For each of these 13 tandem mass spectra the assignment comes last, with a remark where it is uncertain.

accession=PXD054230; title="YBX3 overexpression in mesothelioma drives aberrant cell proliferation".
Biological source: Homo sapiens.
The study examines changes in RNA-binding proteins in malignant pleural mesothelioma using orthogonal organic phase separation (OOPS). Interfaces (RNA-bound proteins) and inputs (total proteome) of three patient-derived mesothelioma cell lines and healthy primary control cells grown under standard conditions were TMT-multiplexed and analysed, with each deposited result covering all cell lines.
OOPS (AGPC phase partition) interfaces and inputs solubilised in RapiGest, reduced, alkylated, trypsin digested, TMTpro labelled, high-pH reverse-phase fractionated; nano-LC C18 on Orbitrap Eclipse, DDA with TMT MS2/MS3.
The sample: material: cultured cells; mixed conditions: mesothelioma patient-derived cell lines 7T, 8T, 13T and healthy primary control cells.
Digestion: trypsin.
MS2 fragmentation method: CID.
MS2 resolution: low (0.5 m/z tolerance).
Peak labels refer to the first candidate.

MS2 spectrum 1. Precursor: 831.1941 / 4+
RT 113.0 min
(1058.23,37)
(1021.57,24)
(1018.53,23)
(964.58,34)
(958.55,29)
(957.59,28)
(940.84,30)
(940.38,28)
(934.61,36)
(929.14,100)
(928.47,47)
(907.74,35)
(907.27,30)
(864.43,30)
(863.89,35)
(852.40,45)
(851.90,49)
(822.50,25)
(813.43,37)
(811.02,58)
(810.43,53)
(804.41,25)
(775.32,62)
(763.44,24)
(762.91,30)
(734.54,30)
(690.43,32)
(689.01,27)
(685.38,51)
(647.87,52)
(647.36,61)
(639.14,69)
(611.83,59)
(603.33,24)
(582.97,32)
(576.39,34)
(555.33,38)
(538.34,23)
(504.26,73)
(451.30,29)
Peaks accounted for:
- 504.26: y4
- 603.33: y5
- 957.59: y8
- 964.58: y17²⁺
- 940.84: y26³⁺
- 810.43: b5
- 555.33: b8²⁺
- 611.83: b9²⁺
- 647.36: b10²⁺
- 863.89: b14²⁺
- 928.47: b15²⁺
- 1058.23: b18²⁺
Top hit: [TMTpro]-VVHAVEVALATFNAESN[Deamidated]GSYLQLVEISR 0.75

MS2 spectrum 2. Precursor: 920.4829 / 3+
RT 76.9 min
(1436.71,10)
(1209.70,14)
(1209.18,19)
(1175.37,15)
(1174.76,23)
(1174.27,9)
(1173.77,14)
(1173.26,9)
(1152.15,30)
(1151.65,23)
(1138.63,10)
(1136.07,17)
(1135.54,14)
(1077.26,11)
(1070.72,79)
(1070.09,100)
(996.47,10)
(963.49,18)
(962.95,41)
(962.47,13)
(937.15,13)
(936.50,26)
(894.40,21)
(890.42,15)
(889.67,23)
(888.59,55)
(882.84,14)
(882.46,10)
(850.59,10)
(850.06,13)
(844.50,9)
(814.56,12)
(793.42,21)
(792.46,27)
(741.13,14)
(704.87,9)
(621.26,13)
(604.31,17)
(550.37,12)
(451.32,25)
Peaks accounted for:
- 451.32: y1
- 550.37: y2
- 888.59: y5
- 741.13: y7²⁺
- 814.56: y8²⁺
- 850.06: y9²⁺
- 1070.09: y13²⁺
- 1151.65: y14²⁺
- 1209.18: y15²⁺
- 882.84: y17³⁺
- 621.26: b5
- 936.50: b13²⁺
- 962.95: y11-H2O²⁺
- 889.67: y5 isotope
Top hit: NPMDYPVEDAFC[Carbamidomethyl]K[TMTpro]PQLVK[TMTpro] 0.99
Source protein: Retinoic acid-induced protein 3 (GPRC5A, Q8NFJ5); Location: 273-290; Stretches of unproven order: P2-M3, P6-D9, C12-K13, P14-L16

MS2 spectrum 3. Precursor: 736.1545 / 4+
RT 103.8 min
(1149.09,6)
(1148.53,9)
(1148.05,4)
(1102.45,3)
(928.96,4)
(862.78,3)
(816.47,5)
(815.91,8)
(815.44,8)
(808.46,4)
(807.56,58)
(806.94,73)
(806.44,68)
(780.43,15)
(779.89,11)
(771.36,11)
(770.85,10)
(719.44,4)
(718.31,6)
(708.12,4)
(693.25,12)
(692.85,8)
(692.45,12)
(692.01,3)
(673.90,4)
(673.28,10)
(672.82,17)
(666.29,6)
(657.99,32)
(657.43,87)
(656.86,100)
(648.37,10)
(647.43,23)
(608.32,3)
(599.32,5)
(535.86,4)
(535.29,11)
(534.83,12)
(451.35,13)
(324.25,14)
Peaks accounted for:
- 451.35: y1
- 647.43: y3
- 324.25: y3²⁺
- 718.31: y4
- 534.83: y8²⁺
- 656.86: y10²⁺
- 692.45: y11²⁺
- 672.82: b9²⁺
- 779.89: b11²⁺
- 815.91: b12²⁺
- 1148.53: b19²⁺
- 770.85: b11-H2O²⁺
- 806.44: b12-H2O²⁺
- 648.37: y3 isotope
Top hit: [TMTpro]-YEMPAFTAELTAPFPPVGAPVK[TMTpro] 0.90
Source protein: Collagen alpha-1(VIII) chain (COL8A1, P27658); Location: 613-634; Stretches of unproven order: Y1-E9, L10-T11, P13-F14, P15-G18, P20-V21

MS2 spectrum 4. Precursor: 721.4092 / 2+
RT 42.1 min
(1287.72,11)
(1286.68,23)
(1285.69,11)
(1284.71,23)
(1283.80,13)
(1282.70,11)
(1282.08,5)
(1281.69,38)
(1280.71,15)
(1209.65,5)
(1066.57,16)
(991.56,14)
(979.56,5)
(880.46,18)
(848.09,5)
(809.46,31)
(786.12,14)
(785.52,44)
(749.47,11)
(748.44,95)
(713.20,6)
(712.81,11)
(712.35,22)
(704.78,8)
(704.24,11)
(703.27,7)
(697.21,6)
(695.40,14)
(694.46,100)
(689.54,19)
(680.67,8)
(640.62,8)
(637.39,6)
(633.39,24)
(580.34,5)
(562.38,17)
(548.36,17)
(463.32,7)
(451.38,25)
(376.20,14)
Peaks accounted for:
- 451.38: y1
- 580.34: y2
- 637.39: y3
- 694.46: y4
- 809.46: y5
- 880.46: y6
- 979.56: y7
- 1066.57: y8
- 376.20: b1
- 463.32: b2
- 562.38: b3
- 633.39: b4
- 748.44: b5
- 991.56: b8
- 712.35: prec-H2O²⁺
- 695.40: y4 isotope
- 749.47: b5 isotope
Top hit: [TMTpro]-ASVAN[Deamidated]GGEK[TMTpro] 0.99
Source protein: UPF0488 protein C8orf33 (C8orf33, Q9H7E9); Location: 81-89; Stretches of unproven order: none

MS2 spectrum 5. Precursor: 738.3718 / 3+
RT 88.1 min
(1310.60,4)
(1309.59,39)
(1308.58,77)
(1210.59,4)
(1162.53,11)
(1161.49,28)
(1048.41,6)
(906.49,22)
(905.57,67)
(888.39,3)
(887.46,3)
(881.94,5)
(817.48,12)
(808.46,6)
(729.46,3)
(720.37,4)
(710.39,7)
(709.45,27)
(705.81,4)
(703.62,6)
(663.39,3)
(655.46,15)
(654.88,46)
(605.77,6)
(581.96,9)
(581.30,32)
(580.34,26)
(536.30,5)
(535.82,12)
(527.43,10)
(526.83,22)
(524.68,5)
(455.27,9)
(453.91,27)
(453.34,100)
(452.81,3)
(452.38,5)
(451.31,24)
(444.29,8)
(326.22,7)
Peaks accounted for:
- 451.31: y1
- 580.34: y2
- 709.45: y3
- 808.46: y4
- 905.57: y5
- 453.34: y5²⁺
- 526.83: y6²⁺
- 663.39: y8²⁺
- 1048.41: b6
- 524.68: b6²⁺
- 1161.49: b7
- 581.30: b7²⁺
- 1308.58: b8
- 654.88: b8²⁺
- 817.48: b11²⁺
- 881.94: b12²⁺
- 887.46: y5-H2O
- 1210.59: b8-H3PO4
- 605.77: b8-H3PO4²⁺
- 452.38: y1 isotope
- 710.39: y3 isotope
- 906.49: y5 isotope
- 1162.53: b7 isotope
- 1309.59: b8 isotope
Top hit: [TMTpro]-VDS[Phospho]TTC[Carbamidomethyl]LFPVEEK[TMTpro] 0.70 or [TMTpro]-VDST[Phospho]TC[Carbamidomethyl]LFPVEEK[TMTpro] 0.20 or [TMTpro]-VDSTT[Phospho]C[Carbamidomethyl]LFPVEEK[TMTpro] 0.10
Source protein: Glutamine--fructose-6-phosphate aminotransferase [isomerizing] 1 (GFPT1, Q06210); Location: 259-271

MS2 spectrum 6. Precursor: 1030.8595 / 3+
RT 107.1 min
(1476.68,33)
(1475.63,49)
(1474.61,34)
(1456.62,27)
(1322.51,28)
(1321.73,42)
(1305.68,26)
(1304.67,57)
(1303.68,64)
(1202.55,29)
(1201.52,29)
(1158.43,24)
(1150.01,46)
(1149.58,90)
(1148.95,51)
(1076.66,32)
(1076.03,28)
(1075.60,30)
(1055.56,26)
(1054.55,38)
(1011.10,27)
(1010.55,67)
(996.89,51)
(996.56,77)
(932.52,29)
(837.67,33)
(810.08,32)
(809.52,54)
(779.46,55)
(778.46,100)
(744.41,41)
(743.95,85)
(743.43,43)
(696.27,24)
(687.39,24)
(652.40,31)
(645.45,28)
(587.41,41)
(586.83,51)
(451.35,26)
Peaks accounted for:
- 1054.55: y8
- 1201.52: y9
- 1474.61: y12
- 1158.43: y20²⁺
- 1303.68: b9
- 1076.66: b17²⁺
- 1456.62: y12-H2O
- 1055.56: y8 isotope
- 1304.67: b9 isotope
Top hit: [TMTpro]-TEIQQQSALSLLN[Deamidated]GTFDFQNDFLR 0.50

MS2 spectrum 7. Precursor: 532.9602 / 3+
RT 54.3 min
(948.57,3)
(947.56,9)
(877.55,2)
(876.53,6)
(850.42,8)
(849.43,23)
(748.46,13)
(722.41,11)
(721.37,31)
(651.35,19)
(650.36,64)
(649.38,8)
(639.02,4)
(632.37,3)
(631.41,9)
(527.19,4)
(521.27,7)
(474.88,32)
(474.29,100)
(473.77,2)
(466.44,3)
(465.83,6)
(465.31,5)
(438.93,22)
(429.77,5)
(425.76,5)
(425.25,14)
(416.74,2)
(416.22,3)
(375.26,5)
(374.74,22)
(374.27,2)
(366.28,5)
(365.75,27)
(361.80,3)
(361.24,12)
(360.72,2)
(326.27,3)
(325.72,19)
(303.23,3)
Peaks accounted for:
- 303.23: y3
- 650.36: y6
- 325.72: y6²⁺
- 721.37: y7
- 361.24: y7²⁺
- 849.43: y8
- 425.25: y8²⁺
- 474.88: y9²⁺
- 649.38: b4
- 748.46: b5
- 374.74: b5²⁺
- 876.53: b6
- 438.93: b6²⁺
- 947.56: b7
- 474.29: b7²⁺
- 416.22: y8-H2O²⁺
- 631.41: b4-H2O
- 429.77: b6-H2O²⁺
- 465.31: b7-H2O²⁺
- 639.02: b10-H2O²⁺
- 651.35: y6 isotope
- 722.41: y7 isotope
- 850.42: y8 isotope
- 877.55: b6 isotope
Top hit: [TMTpro]-SLGSVQAPSYGAR 0.99
Source protein: Keratin, type I cytoskeletal 18 (KRT18, P05783); Location: 15-27; Stretches of unproven order: S1-S4, P8-Y10, G11-R13

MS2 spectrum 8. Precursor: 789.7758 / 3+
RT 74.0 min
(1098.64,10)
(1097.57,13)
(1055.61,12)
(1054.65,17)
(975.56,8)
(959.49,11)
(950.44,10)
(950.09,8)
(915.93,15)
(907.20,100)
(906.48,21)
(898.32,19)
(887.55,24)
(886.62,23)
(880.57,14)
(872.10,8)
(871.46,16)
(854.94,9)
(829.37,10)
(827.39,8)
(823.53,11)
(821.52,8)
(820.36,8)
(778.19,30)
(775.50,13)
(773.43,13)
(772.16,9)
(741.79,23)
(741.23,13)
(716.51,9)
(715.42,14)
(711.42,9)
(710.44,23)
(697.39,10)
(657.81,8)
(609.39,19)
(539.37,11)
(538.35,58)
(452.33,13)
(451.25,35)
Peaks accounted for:
- 451.25: y1
- 538.35: y2
- 609.39: y3
- 710.44: y4
- 823.53: y5
- 657.81: y9²⁺
- 827.39: y13²⁺
- 715.42: b4
- 886.62: b6
- 1054.65: b8
- 829.37: b13²⁺
- 959.49: b16²⁺
- 820.36: b13-H2O²⁺
- 906.48: b15-H2O²⁺
- 950.09: b16-H2O²⁺
- 452.33: y1 isotope
- 539.37: y2 isotope
- 711.42: y4 isotope
- 1055.61: b8 isotope
Top hit: [TMTpro]-VIVVGNPANTN[Deamidated]C[Carbamidomethyl]LTASK[TMTpro] 0.45 or [TMTpro]-VIVVGN[Deamidated]PANTNC[Carbamidomethyl]LTASK[TMTpro] 0.25 or [TMTpro]-VIVVGNPAN[Deamidated]TNC[Carbamidomethyl]LTASK[TMTpro] 0.25
Source protein: Malate dehydrogenase, cytoplasmic (MDH1, P40925); Location: 126-142

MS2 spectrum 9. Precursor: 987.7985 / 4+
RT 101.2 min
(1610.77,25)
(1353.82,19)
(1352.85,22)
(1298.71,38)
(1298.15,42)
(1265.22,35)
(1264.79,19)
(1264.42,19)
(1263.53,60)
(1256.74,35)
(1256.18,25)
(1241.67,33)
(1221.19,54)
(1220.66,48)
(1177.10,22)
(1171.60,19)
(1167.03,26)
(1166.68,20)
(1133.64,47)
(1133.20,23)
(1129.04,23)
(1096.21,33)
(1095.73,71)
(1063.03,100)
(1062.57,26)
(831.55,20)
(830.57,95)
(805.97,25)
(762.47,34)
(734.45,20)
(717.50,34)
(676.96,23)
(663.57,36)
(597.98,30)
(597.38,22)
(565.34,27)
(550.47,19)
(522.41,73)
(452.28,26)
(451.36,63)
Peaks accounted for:
- 451.36: y1
- 550.47: y2
- 663.57: y3
- 762.47: y4
- 1352.85: y9
- 676.96: y9²⁺
- 565.34: b2
- 597.38: b5²⁺
- 1177.10: b14²⁺
- 1298.15: b16²⁺
- 1133.20: b23³⁺
- 1062.57: b21³⁺ or y21³⁺
- 1095.73: y22³⁺ or b22³⁺
- 1353.82: y9 isotope
Top hit: [TMTpro]-FIPVK[TMTpro]PC[Carbamidomethyl]FYQNFSDEIPVEHQVLVK[TMTpro] selected as M+2 0.55 or [TMTpro]-FIPVK[TMTpro]PC[Carbamidomethyl]FYQN[Deamidated]FSDEIPVEHQVLVK[TMTpro] selected as M+1 0.30 or [TMTpro]-FIPVK[TMTpro]PC[Carbamidomethyl]FYQ[Deamidated]NFSDEIPVEHQVLVK[TMTpro] selected as M+1 0.05
Source protein: Secretory carrier-associated membrane protein 4 (SCAMP4, Q969E2); Location: 14-38

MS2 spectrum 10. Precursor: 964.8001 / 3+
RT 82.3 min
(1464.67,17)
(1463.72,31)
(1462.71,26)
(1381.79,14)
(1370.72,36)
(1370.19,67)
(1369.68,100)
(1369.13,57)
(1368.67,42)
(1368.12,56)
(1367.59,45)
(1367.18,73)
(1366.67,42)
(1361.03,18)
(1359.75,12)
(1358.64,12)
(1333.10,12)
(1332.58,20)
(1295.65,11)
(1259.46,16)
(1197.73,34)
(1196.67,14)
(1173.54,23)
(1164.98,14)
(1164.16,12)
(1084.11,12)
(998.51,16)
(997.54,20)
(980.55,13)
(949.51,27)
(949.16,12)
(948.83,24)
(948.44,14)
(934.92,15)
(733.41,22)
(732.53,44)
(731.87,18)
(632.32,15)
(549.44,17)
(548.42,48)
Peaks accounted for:
- 548.42: y2
- 997.54: y6
- 1462.71: y10
- 731.87: y10²⁺
- 1259.46: y20²⁺
- 632.32: b4
- 948.83: b15²⁺
- 980.55: y6-NH3
- 1164.16: b19-H2O²⁺
- 549.44: y2 isotope
- 998.51: y6 isotope
Top hit: [TMTpro]-AAANFFSASC[Carbamidomethyl]VPC[Carbamidomethyl]ADQSSFPK[TMTpro] + a sodium ion in place of a proton (+21.982 Da) (site open) 0.40

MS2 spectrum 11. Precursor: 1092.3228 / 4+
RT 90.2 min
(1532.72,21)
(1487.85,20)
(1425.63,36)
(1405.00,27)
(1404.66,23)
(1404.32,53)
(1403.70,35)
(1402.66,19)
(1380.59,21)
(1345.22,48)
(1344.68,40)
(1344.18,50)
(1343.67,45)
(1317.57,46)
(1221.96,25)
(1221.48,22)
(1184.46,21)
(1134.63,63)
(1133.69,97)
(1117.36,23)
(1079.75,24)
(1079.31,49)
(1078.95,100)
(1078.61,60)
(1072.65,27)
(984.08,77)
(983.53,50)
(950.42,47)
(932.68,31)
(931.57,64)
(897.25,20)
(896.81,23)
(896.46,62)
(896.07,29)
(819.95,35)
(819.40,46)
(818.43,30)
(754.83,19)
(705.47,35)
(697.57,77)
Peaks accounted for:
- 697.57: y9²⁺
- 754.83: y10²⁺
- 819.40: y11²⁺
- 1344.18: y17²⁺
- 896.46: y17³⁺
- 1425.63: y18²⁺
- 983.53: y19³⁺
- 1532.72: y20²⁺
- 1078.95: y22³⁺
- 1117.36: y23³⁺
- 1221.48: y26³⁺
- 705.47: b4
- 818.43: b5
- 931.57: b6
- 1133.69: b8
- 932.68: b6 isotope
- 1134.63: b8 isotope
Top hit: [TMTpro]-ITADLLSN[Deamidated]GIDVYPQK[TMTpro]EFDEDSEDRLVNEK[TMTpro] 0.60 or [TMTpro]-ITADLLSNGIDVYPQ[Deamidated]K[TMTpro]EFDEDSEDRLVNEK[TMTpro] 0.05

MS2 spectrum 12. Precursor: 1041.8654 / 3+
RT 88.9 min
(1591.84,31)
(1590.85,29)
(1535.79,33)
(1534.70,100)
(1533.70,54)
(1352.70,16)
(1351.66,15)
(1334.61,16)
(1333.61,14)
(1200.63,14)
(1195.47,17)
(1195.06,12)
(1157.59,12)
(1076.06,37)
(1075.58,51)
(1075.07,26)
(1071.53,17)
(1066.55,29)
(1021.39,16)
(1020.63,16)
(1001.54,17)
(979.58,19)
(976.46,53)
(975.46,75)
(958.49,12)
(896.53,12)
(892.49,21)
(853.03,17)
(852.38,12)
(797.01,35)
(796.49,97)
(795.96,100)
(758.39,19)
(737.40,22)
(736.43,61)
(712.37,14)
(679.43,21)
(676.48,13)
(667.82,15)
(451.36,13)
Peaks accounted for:
- 451.36: y1
- 679.43: y5
- 736.43: y6
- 892.49: y8
- 979.58: y9
- 1066.55: y10
- 1351.66: y13
- 676.48: y13²⁺
- 712.37: y14²⁺
- 1590.85: y16
- 795.96: y16²⁺
- 852.38: y17²⁺
- 1075.07: y21²⁺
- 975.46: b6
- 1333.61: b9
- 1533.70: b11
- 1195.06: b21²⁺
- 958.49: b6-NH3
- 1020.63: b17-H2O²⁺
- 737.40: y6 isotope
- 976.46: b6 isotope
- 1352.70: y13 isotope
- 1591.84: y16 isotope
Top hit: [TMTpro]-ESGFSYPNFSLPAAN[Deamidated]GLSSGVGGGGGK[TMTpro] 0.85
Source protein: Nuclear pore complex protein Nup153 (NUP153, P49790); Location: 422-448; Stretches of unproven order: E1-Y6, P7-F9, P12-A13, N15-L17, G20-V21

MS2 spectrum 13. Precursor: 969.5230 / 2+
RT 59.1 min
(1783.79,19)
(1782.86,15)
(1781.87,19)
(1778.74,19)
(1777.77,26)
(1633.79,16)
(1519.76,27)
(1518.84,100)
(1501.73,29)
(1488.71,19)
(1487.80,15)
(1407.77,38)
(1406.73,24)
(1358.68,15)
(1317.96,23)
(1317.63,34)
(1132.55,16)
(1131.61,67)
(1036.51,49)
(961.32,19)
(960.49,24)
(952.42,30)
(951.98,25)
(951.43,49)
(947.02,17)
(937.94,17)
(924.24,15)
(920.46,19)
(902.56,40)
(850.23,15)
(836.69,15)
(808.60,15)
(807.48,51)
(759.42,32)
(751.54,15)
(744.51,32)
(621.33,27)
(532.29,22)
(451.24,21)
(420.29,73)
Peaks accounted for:
- 451.24: y1
- 807.48: y4
- 1036.51: y6
- 1317.63: y9
- 1518.84: y11
- 420.29: b1
- 621.33: b3
- 902.56: b6
- 1131.61: b8
- 1358.68: b10
- 1487.80: b11
- 1501.73: y11-NH3
- 960.49: prec-H2O²⁺
- 808.60: y4 isotope
- 1132.55: b8 isotope
- 1519.76: y11 isotope
Top hit: [TMTpro]-N[Deamidated]SNPALNDNLEK[TMTpro] 0.90 or [TMTpro]-NSN[Deamidated]PALNDNLEK[TMTpro] 0.10
Source protein: Chloride intracellular channel protein 1 (CLIC1, O00299); Location: 120-131; Stretches of unproven order: S2-N3, P4-L6, N7-D8, N9-L10